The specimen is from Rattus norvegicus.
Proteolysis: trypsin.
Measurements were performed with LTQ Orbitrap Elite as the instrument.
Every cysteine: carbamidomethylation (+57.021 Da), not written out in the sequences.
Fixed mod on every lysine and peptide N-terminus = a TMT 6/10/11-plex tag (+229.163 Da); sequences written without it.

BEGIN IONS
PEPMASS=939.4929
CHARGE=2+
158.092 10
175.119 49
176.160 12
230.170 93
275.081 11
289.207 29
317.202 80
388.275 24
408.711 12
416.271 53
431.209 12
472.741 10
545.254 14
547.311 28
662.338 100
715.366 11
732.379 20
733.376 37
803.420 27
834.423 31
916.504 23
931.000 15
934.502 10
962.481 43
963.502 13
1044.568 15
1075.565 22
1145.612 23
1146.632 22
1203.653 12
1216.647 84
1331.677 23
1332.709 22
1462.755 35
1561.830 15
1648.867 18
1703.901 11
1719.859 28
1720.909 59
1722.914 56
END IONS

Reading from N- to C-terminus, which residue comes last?
The residue is arginine (R).

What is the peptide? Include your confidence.
SVMDATQIAGLNCLR
Confidence: 99%

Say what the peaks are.
b4: 662.338
whole tag: 230.170
y11: 1216.647
b1: 317.202
b2: 416.271
y1: 175.119
b7: 962.481
b5: 733.376
b6: 834.423
a1: 289.207
b3: 547.311
y7: 803.420
a2: 388.275
y8: 916.504
y10: 1145.612
y12: 1331.677
b8: 1075.565
y6: 732.379
y9: 1044.568
y4-NH3: 545.254
y3-NH3: 431.209
int NC: 275.081
b5-H2O: 715.366
y1-NH3: 158.092

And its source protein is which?
Heat shock 70 kDa protein 4 (Hspa4, O88600), residues 155 to 169.

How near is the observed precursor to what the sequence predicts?
Taking 939.4924 as the calculated m/z, the error equals +0.6 ppm.

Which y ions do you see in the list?
y1, y6, y7, y8, y9, y10, y11 and y12.